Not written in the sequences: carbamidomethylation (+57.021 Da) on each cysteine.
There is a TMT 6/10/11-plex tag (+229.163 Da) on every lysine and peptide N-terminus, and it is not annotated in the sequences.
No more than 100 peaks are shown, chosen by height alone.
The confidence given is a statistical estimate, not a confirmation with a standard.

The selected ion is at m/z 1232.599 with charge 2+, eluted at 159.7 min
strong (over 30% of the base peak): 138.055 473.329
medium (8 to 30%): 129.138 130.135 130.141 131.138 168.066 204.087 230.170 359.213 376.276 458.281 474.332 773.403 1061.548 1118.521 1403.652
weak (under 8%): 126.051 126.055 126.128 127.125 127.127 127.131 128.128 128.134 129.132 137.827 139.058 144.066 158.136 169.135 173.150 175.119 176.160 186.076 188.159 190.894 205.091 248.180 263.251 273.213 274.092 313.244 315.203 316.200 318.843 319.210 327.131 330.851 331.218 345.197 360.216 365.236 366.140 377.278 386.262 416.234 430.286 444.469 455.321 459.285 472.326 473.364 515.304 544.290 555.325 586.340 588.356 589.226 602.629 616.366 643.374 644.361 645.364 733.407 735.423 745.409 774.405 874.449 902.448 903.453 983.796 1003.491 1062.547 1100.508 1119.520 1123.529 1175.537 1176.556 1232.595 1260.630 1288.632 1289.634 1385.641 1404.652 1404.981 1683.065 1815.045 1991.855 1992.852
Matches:
#1 EVWEETDGLDPNDFDPK (0.99)
PTMs: only the fixed ones; Chemical formula: C104[13C]8H164N22[15N]2O38; Calculated monoisotopic mass: 2463.1847 Da; Explained intensity: 75%; Bonds covered: 14 of 16; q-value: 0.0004; Protein's organism: Homo sapiens; Neutral mass: 2463.183 Da; Residues the ladder does not order: P11-D13
Ion assignments:
126.128	reporter ion
127.125	reporter ion
127.127	reporter ion
127.131	reporter ion
128.128	reporter ion
128.134	reporter ion
129.132	reporter ion
129.138	reporter ion
130.135	reporter ion
130.141	reporter ion
131.138	reporter ion
230.170	intact tag
327.131	DPN internal
331.218	a(1)
359.213	b(1)
360.216	b(1) M+1
376.276	y(1)
377.278	y(1) M+1
430.286	a(2)
455.321	y(2)-H2O
458.281	b(2)
459.285	b(2) M+1
473.329	y(2)
474.332	y(2) M+1
588.356	y(3)
589.226	PNDFD internal
616.366	a(3)
644.361	b(3)
645.364	b(3) M+1
735.423	y(4)
745.409	a(4)
773.403	b(4)
774.405	b(4) M+1
874.449	a(5)
902.448	b(5)
903.453	b(5) M+1
1003.491	b(6)
1061.548	y(7)
1062.547	y(7) M+1
1100.508	b(7)-H2O
1118.521	b(7)
1119.520	b(7) M+1
1175.537	b(8)
1232.595	precursor 2+
1260.630	a(9)
1288.632	b(9)
1289.634	b(9) M+1
1385.641	b(10)-H2O
1403.652	b(10)
1404.652	b(10) M+1
1991.855	b(15)
1992.852	b(15) M+1

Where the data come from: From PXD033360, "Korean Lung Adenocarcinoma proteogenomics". The origin of the sample is Homo sapiens. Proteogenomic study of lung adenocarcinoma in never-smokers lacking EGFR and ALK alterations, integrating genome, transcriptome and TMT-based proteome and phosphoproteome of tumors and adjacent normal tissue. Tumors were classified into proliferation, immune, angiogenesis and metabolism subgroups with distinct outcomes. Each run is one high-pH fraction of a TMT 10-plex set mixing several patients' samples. Experimental condition: material: lung tissue; clinical group: never-smoker lung adenocarcinoma without EGFR or ALK alteration; extract: tryptic peptides, high-pH reversed-phase fraction, global proteome; fraction: 6. The digestion used trypsin. Fragmentation was carried out by HCD, with Q Exactive as the instrument.